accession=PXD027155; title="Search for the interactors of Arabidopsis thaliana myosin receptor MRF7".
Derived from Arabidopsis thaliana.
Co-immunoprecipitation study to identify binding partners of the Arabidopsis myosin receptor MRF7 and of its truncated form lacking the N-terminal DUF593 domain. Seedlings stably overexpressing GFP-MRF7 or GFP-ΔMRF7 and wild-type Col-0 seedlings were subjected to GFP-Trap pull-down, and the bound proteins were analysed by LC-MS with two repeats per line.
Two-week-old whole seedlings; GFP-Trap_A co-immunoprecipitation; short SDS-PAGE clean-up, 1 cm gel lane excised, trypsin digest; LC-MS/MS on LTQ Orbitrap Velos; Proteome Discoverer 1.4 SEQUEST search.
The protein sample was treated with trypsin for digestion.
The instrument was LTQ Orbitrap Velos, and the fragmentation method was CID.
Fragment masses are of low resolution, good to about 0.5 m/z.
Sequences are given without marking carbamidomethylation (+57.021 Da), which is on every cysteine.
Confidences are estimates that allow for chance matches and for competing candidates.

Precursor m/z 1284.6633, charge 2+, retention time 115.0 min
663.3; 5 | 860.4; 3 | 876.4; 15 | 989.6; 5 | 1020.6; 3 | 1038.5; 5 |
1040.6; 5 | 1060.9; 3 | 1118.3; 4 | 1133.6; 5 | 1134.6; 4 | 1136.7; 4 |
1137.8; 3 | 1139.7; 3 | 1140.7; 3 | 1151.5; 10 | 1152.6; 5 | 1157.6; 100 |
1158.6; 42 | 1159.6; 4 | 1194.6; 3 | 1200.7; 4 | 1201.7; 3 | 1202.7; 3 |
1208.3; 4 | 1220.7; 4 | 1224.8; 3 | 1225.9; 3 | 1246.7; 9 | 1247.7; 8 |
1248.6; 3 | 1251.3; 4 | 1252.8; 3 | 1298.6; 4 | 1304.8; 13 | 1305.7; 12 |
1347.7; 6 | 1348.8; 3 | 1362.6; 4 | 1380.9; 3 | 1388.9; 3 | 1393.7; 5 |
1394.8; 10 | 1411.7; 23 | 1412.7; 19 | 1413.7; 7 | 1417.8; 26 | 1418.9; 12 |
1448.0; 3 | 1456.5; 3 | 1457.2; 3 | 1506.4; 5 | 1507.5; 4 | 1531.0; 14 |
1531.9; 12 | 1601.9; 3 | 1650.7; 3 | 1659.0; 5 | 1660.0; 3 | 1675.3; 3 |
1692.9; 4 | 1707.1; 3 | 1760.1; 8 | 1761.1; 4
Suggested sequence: LYQM(ox)QETGALLFPAINVNDSVTK, 0.99
Modifications: oxidation on M4; Chemical formula: C114H182N28O37S; Monoisotopic mass: 2567.2941 Da; Share of listed intensity explained: 74%; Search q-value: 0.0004; Protein match: Adenosylhomocysteinase 2 (SAHH2, Q9LK36); Location: 213-235; Organism: Arabidopsis thaliana; Measured neutral mass: 2567.312 Da
Fragment ions:
876.4  y8
989.6  y9
1020.6  b9-H2O
1038.5  b9
1133.6  b10-H2O
1139.7  y11-H2O
1140.7  y11-NH3
1151.5  b10
1152.6  b10 isotope
1157.6  y11
1158.6  y11 isotope
1246.7  b11-H2O
1304.8  y12
1305.7  y12 isotope
1393.7  b12-H2O
1394.8  b12-NH3
1411.7  b12
1412.7  b12 isotope
1417.8  y13
1418.9  y13 isotope
1531.0  y14
1531.9  y14 isotope
1601.9  y15
1659.0  y16
1660.0  y16 isotope
1692.9  b15
1760.1  y17
1761.1  y17 isotope